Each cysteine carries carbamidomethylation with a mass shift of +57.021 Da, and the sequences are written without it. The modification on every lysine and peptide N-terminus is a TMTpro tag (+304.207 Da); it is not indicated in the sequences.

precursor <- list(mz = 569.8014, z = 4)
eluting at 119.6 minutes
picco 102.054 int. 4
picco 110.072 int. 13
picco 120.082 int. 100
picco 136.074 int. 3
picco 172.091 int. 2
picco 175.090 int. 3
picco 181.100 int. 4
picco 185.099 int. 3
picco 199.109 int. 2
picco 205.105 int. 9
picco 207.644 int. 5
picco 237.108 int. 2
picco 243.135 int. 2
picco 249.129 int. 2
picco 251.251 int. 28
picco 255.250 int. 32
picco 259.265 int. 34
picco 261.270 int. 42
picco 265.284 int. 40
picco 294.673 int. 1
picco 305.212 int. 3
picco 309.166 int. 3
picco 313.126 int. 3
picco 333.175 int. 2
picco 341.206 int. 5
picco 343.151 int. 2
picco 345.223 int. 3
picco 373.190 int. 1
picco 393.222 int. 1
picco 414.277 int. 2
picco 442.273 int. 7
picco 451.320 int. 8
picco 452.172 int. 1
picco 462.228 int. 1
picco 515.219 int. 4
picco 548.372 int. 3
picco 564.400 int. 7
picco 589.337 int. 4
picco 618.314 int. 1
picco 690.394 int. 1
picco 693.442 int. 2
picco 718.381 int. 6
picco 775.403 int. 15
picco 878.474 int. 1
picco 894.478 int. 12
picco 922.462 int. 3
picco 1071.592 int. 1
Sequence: HFEGFPTDSNFELK (confidence 99%)
PTMs: only the fixed ones
Theoretical neutral mass: 2275.1770 Da
Explained intensity: 44%
Measured neutral mass: 2275.176 Da
Residues whose order the peaks leave open: P6-D8, S9-F11
Explained peaks:
102.05	immonium E
110.07	immonium H
120.08	immonium F
305.21	whole tag
414.28	a(1)
442.27	b(1)
451.32	y(1)
564.40	y(2)
589.34	b(2)
618.31	b(8)²⁺
690.39	a(3)
693.44	y(3)
718.38	b(3)
775.40	b(4)
894.48	a(5)
922.46	b(5)

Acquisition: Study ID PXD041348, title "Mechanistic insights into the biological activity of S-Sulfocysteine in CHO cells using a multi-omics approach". Sample organism: Cricetulus griseus. Recorded for this sample: run type: fraction series; strain: CHO-K1 GS; material: cells; extract: tryptic peptides, high pH reversed-phase fraction; fraction: fraction 3. Digestion: trypsin. Acquisition was done on timsTOF Pro.